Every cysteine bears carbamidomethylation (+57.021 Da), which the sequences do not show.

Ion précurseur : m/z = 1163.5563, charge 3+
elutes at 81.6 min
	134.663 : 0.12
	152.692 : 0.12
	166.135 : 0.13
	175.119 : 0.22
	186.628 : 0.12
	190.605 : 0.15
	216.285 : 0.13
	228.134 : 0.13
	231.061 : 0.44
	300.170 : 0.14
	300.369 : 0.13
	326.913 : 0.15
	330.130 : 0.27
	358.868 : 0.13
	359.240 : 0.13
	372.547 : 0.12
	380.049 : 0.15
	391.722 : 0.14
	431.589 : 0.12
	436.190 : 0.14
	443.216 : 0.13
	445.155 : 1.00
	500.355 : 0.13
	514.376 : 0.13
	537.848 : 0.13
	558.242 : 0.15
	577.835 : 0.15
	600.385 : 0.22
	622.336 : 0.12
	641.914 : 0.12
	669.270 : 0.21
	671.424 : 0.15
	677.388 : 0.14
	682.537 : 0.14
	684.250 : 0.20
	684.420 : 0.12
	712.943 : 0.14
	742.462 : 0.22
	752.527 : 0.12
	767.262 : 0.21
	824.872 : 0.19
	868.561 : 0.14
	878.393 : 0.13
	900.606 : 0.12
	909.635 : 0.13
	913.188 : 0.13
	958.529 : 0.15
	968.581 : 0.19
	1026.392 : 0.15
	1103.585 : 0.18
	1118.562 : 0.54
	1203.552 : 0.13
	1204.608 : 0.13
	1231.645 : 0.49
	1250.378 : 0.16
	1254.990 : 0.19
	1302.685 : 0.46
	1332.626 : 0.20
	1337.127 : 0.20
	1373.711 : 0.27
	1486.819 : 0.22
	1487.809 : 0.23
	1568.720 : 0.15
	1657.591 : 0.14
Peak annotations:
175.119: y1
228.134: internal QV
231.061: b2
330.130: b3
359.240: y3
443.216: internal DVDL
445.155: b4
558.242: b5
600.385: y5
669.270: b6-18
671.424: y6
742.462: y7
958.529: y9
1118.562: y10
1231.645: y11
1302.685: y12
1373.711: y13
1486.819: y14
Best candidate: DDVDLEQVANETHGHVGADLAALCSEAALQAIR
Confidence in the match: very likely
Theoretical neutral mass: 3487.6638 Da | Mass error: -4.8 ppm | Intensity explained: 44% | Cleavages seen: 15 of 32 | Protein's organism: Homo sapiens | Observed mass: 3487.647 Da

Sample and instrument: The sample was prepared from Homo sapiens. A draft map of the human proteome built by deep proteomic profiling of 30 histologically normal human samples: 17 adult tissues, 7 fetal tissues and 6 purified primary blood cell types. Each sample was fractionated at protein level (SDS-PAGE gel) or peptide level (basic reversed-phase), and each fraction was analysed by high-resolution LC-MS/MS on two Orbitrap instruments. Experimental condition: clinical group: histologically normal; time: adult; material: rectum; extract: basic reversed-phase peptide fractionation; method: basic reversed-phase fractionation, LTQ Orbitrap Elite; fraction: 12. Fragmentation technique: HCD.